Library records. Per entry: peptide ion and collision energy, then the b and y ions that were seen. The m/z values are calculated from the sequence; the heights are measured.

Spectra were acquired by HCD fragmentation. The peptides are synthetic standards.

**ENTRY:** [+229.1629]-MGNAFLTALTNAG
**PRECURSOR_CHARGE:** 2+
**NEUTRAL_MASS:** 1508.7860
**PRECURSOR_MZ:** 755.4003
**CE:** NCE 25
add_peak(261.119, 24) [y3]
add_peak(362.167, 38) [y4]
add_peak(603.312, 17) [b4]
add_peak(750.381, 38) [b5]
add_peak(863.465, 65) [b6]
add_peak(964.512, 69) [b7]
add_peak(1035.549, 100) [b8]
add_peak(1148.634, 76) [b9]
add_peak(1249.681, 34) [b10]

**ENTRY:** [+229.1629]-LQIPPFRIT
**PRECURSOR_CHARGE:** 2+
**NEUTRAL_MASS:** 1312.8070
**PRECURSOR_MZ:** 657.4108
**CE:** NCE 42
add_peak(233.150, 2) [y2]
add_peak(317.190, 2) [y5++]
add_peak(343.254, 33) [b1]
add_peak(389.251, 3) [y3]
add_peak(471.313, 100) [b2]
add_peak(536.319, 1) [y4]
add_peak(541.340, 22) [b7++]
add_peak(584.397, 86) [b3]
add_peak(633.372, 6) [y5]
add_peak(681.450, 3) [b4]
add_peak(730.425, 48) [y6]
add_peak(843.509, 11) [y7]
add_peak(925.571, 6) [b6]
add_peak(971.567, 16) [y8]

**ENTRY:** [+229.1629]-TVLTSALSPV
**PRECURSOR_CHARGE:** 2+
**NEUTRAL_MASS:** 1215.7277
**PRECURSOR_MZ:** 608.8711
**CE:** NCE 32
add_peak(118.086, 2) [y1]
add_peak(215.139, 100) [y2]
add_peak(302.171, 15) [y3]
add_peak(430.286, 7) [b2]
add_peak(543.370, 10) [b3]
add_peak(644.418, 9) [b4]
add_peak(731.450, 13) [b5]
add_peak(802.487, 40) [b6]
add_peak(915.571, 29) [b7]
add_peak(1002.603, 37) [b8]

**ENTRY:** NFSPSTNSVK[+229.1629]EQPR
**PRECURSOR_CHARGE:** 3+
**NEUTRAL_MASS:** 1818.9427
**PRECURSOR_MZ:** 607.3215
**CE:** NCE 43
add_peak(175.119, 100) [y1]
add_peak(262.119, 100) [b2]
add_peak(272.172, 46) [y2]
add_peak(349.151, 16) [b3]
add_peak(400.230, 44) [y3]
add_peak(443.769, 20) [y5++]
add_peak(493.303, 11) [y6++]
add_peak(529.273, 16) [y4]
add_peak(536.819, 30) [y7++]
add_peak(593.841, 33) [y8++]
add_peak(644.365, 41) [y9++]
add_peak(687.881, 74) [y10++]
add_peak(736.407, 74) [y11++]
add_peak(779.923, 31) [y12++]
add_peak(985.599, 7) [y6]
add_peak(1072.631, 13) [y7]

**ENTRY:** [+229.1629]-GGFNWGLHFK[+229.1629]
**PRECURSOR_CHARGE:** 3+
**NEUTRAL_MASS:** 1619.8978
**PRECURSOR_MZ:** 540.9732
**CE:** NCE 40
add_peak(287.192, 2) [b1]
add_peak(330.705, 48) [y3++]
add_peak(344.213, 6) [b2]
add_peak(376.276, 51) [y1]
add_peak(387.247, 2) [y4++]
add_peak(415.758, 3) [y5++]
add_peak(491.282, 14) [b3]
add_peak(508.798, 2) [y6++]
add_peak(523.344, 100) [y2]
add_peak(549.788, 5) [b8++]
add_peak(605.324, 41) [b4]
add_peak(660.403, 28) [y3]
add_peak(773.487, 4) [y4]
add_peak(791.404, 8) [b5]
add_peak(830.509, 6) [y5]
add_peak(848.425, 38) [b6]
add_peak(961.509, 14) [b7]

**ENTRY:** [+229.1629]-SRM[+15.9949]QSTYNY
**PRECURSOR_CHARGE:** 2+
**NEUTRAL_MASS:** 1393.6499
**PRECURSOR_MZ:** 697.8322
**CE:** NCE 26
add_peak(182.081, 7) [y1]
add_peak(296.124, 25) [y2]
add_peak(374.702, 5) [b4++]
add_peak(418.218, 6) [b5++]
add_peak(459.187, 5) [y3]
add_peak(468.742, 13) [b6++]
add_peak(473.303, 7) [b2]
add_peak(550.274, 34) [b7++]
add_peak(607.295, 100) [b8++]
add_peak(748.397, 3) [b4]
add_peak(936.477, 8) [b6]
add_peak(1099.540, 14) [b7]
add_peak(1213.583, 3) [b8]

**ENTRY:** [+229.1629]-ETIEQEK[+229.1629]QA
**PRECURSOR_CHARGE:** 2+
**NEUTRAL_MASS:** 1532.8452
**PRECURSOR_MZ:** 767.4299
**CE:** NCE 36
add_peak(359.213, 95) [b1]
add_peak(460.260, 92) [b2]
add_peak(573.345, 37) [b3]
add_peak(575.371, 66) [y3]
add_peak(658.877, 85) [b7++]
add_peak(702.387, 54) [b4]
add_peak(704.414, 31) [y4]
add_peak(722.906, 73) [b8++]
add_peak(832.473, 64) [y5]
add_peak(959.488, 75) [b6]
add_peak(961.515, 100) [y6]
add_peak(1074.599, 40) [y7]
add_peak(1175.647, 80) [y8]

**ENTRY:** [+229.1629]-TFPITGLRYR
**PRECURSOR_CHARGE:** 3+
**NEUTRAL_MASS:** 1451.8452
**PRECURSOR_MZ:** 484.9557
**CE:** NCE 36
add_peak(175.119, 35) [y1]
add_peak(304.187, 1) [y4++]
add_peak(331.218, 14) [b1]
add_peak(332.698, 4) [y5++]
add_peak(338.182, 7) [y2]
add_peak(383.222, 5) [y6++]
add_peak(478.286, 100) [b2]
add_peak(488.290, 24) [y8++]
add_peak(494.283, 1) [y3]
add_peak(561.825, 13) [y9++]
add_peak(639.874, 4) [b9++]
add_peak(664.389, 6) [y5]
add_peak(688.423, 8) [b4]
add_peak(765.437, 8) [y6]
add_peak(846.492, 2) [b6]
add_peak(878.521, 2) [y7]
add_peak(959.576, 4) [b7]
add_peak(975.573, 5) [y8]

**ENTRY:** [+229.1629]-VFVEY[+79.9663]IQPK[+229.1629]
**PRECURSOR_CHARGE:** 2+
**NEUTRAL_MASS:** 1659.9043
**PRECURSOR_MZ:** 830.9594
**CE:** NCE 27
add_peak(329.239, 46) [b1]
add_peak(376.276, 9) [y1]
add_peak(473.328, 100) [y2]
add_peak(476.307, 31) [b2]
add_peak(575.375, 27) [b3]
add_peak(601.387, 14) [y3]
add_peak(704.418, 19) [b4]
add_peak(714.471, 9) [y4]
add_peak(947.448, 11) [b5]
add_peak(957.501, 12) [y5]
add_peak(1060.532, 18) [b6]
add_peak(1086.543, 11) [y6]
add_peak(1185.612, 14) [y7]
add_peak(1188.590, 46) [b7]
add_peak(1332.680, 25) [y8]

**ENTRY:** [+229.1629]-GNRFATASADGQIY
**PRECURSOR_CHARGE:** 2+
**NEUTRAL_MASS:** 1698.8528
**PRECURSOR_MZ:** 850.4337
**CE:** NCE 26
add_peak(182.081, 2) [y1]
add_peak(295.165, 7) [y2]
add_peak(474.267, 2) [b7++]
add_peak(517.783, 2) [b8++]
add_peak(553.301, 2) [b9++]
add_peak(557.336, 1) [b3]
add_peak(610.815, 92) [b10++]
add_peak(639.325, 6) [b11++]
add_peak(703.355, 100) [b12++]
add_peak(759.897, 79) [b13++]
add_peak(775.441, 2) [b5]
add_peak(876.489, 2) [b6]
add_peak(947.526, 2) [b7]
add_peak(1034.558, 1) [b8]
add_peak(1105.595, 1) [b9]
add_peak(1220.622, 3) [b10]
add_peak(1277.644, 2) [b11]
add_peak(1405.702, 4) [b12]

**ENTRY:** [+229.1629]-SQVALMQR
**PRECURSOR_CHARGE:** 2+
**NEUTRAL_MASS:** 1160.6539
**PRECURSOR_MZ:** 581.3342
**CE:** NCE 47
add_peak(175.119, 100) [y1]
add_peak(303.178, 14) [y2]
add_peak(317.202, 35) [b1]
add_peak(434.218, 9) [y3]
add_peak(445.261, 79) [b2]
add_peak(544.329, 73) [b3]
add_peak(547.302, 7) [y4]
add_peak(615.366, 87) [b4]
add_peak(618.339, 9) [y5]
add_peak(717.408, 6) [y6]
add_peak(728.450, 23) [b5]
add_peak(845.466, 4) [y7]
add_peak(859.491, 2) [b6]